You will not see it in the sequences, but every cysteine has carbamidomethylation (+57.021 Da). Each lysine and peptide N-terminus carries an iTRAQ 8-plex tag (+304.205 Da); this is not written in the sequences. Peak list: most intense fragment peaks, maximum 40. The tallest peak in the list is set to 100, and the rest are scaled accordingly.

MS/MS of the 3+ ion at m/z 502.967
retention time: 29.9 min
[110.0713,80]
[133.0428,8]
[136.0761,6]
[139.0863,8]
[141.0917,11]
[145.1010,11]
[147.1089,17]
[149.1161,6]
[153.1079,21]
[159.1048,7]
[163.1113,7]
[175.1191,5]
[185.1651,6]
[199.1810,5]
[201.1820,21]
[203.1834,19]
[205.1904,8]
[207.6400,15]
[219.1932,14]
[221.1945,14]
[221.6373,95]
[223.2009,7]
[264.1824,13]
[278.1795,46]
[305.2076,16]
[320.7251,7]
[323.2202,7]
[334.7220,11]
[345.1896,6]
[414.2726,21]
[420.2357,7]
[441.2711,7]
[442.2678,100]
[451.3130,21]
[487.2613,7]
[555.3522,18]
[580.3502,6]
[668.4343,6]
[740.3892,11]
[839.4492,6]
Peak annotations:
y1 +K: 451.31
y2 +E: 580.35
y3 +C: 740.39
y4 +V: 839.45
y4^2+: 420.24
b1 +H: 442.27
b1^2+: 221.64
b2 +L: 555.35
b2^2+: 278.18
b3 +L: 668.43
b3^2+: 334.72
a1: 414.27
imm H: 110.07
imm C(cam): 133.04
cleaved tag: 305.21
Proposed peptide: HLLVCEK (firm)
Mods: only the fixed ones
Formula: C53[13C]14H115N17[15N]2O17S
Calculated mass: 1505.8849 Da
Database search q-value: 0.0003
Observed mass: 1505.879 Da
Order taken from the database: none

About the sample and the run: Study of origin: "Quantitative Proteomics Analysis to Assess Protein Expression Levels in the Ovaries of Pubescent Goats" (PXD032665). This one is from Capra hircus. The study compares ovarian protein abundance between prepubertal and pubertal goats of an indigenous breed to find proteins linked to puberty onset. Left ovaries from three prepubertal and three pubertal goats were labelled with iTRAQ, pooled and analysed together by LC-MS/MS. Cleaved with trypsin. Instrument: Q Exactive HF.